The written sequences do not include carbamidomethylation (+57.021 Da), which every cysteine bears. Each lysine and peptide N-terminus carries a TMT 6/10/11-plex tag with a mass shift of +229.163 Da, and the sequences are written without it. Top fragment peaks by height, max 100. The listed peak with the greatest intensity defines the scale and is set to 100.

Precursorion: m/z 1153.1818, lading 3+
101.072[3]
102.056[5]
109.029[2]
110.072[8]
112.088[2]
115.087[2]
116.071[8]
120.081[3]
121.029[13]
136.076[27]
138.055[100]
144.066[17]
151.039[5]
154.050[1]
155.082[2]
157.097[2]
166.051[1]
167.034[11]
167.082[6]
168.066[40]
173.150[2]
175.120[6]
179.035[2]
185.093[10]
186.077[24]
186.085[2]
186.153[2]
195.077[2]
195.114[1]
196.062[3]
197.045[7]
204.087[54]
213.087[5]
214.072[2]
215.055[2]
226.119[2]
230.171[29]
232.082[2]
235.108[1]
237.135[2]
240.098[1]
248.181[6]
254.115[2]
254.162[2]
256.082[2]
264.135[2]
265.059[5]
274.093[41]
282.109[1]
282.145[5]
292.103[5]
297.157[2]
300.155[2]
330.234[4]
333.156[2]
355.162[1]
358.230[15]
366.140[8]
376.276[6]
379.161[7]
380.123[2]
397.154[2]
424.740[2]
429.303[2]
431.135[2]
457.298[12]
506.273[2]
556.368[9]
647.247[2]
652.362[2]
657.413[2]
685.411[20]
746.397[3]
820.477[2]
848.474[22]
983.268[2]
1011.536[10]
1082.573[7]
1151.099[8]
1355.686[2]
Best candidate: QVVEYYASQGIS[Phospho]PGAPRPSTPAM[Oxidation]T[Phospho]PSPS[Phospho]P 5%; alternatively QVVEYYAS[Phospho]QGISPGAPRPSTPAM[Oxidation]T[Phospho]PSPS[Phospho]P 5%; alternatively QVVEYYASQGIS[Phospho]PGAPRPSTPAM[Oxidation]TPS[Phospho]PS[Phospho]P 5%; alternatively QVVEYYAS[Phospho]QGIS[Phospho]PGAPRPSTPAM[Oxidation]T[Phospho]PSPSP 5%
Positional isomers that this scan does not fully resolve.
Observed mass: 3456.524 Da
Explained peaks (best match):
230.171 intact tag
136.076 imm(Y)
848.474 b5
685.411 b4
358.230 b1
457.298 b2
1011.536 b6
185.093 y2-98
556.368 b3
116.071 y1
1082.573 b7
102.056 imm(E)
265.059 y2-18
282.145 y3-98
330.234 a1
101.072 imm(Q)
429.303 a2
380.123 y3
820.477 a5
112.088 imm(R-17)
657.413 a4
226.119 int. PGA
647.247 y6-98

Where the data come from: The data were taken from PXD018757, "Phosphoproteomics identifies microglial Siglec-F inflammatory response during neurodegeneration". Sample source (organism): Mus musculus. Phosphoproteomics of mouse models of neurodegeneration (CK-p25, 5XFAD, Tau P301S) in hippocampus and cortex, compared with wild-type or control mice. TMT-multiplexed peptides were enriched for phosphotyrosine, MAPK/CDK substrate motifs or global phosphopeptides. Protease: trypsin. Spectra were acquired by HCD fragmentation.